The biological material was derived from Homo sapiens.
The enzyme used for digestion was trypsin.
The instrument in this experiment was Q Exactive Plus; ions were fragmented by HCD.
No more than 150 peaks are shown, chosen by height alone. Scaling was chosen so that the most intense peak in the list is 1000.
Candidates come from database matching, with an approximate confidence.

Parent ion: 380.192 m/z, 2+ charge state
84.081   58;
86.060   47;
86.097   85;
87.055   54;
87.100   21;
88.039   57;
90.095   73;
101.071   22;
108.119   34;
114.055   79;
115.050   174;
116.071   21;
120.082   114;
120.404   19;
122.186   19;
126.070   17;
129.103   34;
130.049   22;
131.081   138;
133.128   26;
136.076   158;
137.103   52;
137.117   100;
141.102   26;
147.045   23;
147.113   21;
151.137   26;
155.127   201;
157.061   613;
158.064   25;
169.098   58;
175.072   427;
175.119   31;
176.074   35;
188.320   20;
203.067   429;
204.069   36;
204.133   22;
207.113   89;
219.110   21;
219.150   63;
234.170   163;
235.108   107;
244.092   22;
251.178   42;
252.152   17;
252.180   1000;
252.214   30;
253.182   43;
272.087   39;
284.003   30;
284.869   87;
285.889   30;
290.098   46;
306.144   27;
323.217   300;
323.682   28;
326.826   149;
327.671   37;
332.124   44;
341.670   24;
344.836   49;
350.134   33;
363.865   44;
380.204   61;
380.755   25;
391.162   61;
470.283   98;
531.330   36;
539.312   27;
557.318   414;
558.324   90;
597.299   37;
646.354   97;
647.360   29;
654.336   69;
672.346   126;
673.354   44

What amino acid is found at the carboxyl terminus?
K, lysine.

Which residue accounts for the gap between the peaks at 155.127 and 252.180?
The step is 97.053; proline (P) has residue mass 97.053 and matches it.

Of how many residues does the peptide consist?
The peptide is 7 residues long.

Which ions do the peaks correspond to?
88.039: immonium D
120.082: immonium F
137.117: y1-H2O
141.102: int. AP-CO
155.127: y1
169.098: int. AP
175.072: a2
176.074: a2 M+1
203.067: b2
204.069: b2 M+1
207.113: int. SF-CO
234.170: y2-H2O
235.108: int. SF
252.180: y2
253.182: y2 M+1
272.087: b3-H2O
290.098: b3
306.144: int. SFA
323.217: y3
327.671: y6-H2O++
332.124: int. DSF-H2O
350.134: int. DSF
470.283: y4
539.312: y5-H2O
557.318: y5
558.324: y5 M+1
654.336: y6-H2O
672.346: y6
673.354: y6 M+1

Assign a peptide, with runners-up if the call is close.
SDSFAPK[Label:13C(6)15N(2)]
Confidence: 99%